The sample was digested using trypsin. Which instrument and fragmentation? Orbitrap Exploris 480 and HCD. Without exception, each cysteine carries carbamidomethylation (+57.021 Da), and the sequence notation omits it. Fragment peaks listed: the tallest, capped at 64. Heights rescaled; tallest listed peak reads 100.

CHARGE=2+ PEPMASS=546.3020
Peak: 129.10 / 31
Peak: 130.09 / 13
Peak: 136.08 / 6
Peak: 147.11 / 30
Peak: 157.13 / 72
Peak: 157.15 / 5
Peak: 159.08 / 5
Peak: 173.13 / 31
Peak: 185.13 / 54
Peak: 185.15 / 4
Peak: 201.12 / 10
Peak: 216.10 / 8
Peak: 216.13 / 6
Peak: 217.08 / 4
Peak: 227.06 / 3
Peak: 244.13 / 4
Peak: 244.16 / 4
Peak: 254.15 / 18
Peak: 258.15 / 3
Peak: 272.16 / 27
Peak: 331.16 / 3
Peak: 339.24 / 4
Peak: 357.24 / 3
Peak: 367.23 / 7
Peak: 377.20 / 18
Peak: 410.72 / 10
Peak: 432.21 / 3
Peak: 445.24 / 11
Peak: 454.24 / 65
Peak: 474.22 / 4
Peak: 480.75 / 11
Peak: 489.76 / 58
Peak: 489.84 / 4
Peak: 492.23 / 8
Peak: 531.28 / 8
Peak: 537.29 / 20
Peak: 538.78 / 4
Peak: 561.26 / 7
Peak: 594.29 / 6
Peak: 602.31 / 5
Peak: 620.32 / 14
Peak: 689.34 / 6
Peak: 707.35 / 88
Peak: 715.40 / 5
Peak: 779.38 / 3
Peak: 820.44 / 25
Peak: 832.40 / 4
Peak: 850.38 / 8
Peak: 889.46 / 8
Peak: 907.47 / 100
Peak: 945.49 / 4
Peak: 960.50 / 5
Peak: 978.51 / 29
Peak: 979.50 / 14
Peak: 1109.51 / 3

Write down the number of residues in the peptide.
10 residues long.

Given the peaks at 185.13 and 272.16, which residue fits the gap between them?
The gap comes to 87.03. The residue that fits is serine (S), residue mass 87.03.

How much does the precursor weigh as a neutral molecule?
By the relation M = (m/z − 1.00728) × 2, M is 1090.589 Da.

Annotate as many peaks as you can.
907.47: y8; 707.35: y6; 157.13: a2; 454.24: y8++; 489.76: y9++; 185.13: b2; 129.10: y1-H2O; 173.13: int. SI-CO; 147.11: y1; 978.51: y9; 272.16: b3; 820.44: y7; 537.29: precursor-H2O++; 254.15: b3-H2O; 377.20: y3; 620.32: y5; 130.09: y1-NH3; 480.75: y9-H2O++; 445.24: y8-H2O++; 201.12: int. SI; 410.72: y7++; 889.46: y8-H2O; 492.23: y4; 367.23: b4-H2O; 689.34: y6-H2O; 216.13: int. SK; 602.31: y5-H2O; 715.40: b7; 159.08: int. AS; 960.50: y9-H2O; 474.22: y4-H2O; 945.49: b9; 244.16: a3; 217.08: int. DT; 258.15: y2-H2O; 432.21: int. SKDT; 331.16: int. SKD

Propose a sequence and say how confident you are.
LASISKDTEK
Confidence: 99%

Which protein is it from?
Lupus La protein (ssb-1, O01806), residues 57 to 66.

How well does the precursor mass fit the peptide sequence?
From the calculated m/z, 546.3008, an error of +2.2 ppm follows.

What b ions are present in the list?
b2, b3, b7 and b9.

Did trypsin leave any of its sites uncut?
Cleavage was missed after K6, for a total of 1.